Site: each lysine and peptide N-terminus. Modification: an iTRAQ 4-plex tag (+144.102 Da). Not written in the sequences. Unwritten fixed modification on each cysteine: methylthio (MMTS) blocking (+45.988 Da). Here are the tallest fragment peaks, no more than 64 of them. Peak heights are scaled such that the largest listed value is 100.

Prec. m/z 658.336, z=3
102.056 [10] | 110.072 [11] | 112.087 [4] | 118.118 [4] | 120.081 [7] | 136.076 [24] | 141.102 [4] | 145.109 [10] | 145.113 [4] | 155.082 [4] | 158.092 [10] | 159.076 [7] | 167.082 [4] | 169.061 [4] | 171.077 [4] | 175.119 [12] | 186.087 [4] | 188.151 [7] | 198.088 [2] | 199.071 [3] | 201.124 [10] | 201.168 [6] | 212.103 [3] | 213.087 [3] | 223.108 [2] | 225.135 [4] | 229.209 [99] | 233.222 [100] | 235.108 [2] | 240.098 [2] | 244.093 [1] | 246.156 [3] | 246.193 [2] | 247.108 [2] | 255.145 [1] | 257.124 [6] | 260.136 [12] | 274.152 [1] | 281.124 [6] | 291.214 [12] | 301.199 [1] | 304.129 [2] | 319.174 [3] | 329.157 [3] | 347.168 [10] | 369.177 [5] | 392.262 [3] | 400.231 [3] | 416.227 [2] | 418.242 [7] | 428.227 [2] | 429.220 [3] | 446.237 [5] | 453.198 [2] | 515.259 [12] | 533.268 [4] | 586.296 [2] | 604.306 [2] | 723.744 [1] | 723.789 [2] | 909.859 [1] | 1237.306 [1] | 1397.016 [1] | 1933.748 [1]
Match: DSVSAAEVGTGQYATTK, 90%
PTMs: only the fixed ones
Formula: C78[13C]6H137N21[15N]2O31
Calculated mass: 1971.9993 Da
Share of listed intensity explained: 25%
Cleavages seen: 7 of 16
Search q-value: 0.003
Observed mass: 1971.986 Da
Residues the ladder does not order: A6-T15
What each peak is: {"imm(Y)": 136.076, "b1+": 260.136, "b4-H2O+": 515.259, "y1+": 291.214, "tag ion": 145.109, "imm(E)": 102.056, "b2+": 347.168, "a3+": 418.242, "b3+": 446.237, "b4+": 533.268, "b2-H2O+": 329.157, "a2+": 319.174, "y2+": 392.262, "b5+": 604.306, "b5-H2O+": 586.296, "b3-H2O+": 428.227}

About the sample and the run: organism=Mus musculus. An enhancer in the IGF2 locus found hypomethylated in neurons of people with major psychosis was deleted in mice to test its role in dopamine function. Striatal synaptosomes from wild-type and Igf2 enhancer knockout mice (two pools of three mice per genotype) were compared by iTRAQ 4-plex quantitative proteomics. Sample conditions: strain: 129S1 background; material: striatal synaptosomes; itraq channels: wild type and Igf2 enhancer knockout striatum pools. The enzyme used for digestion was trypsin. Data were collected on Q Exactive.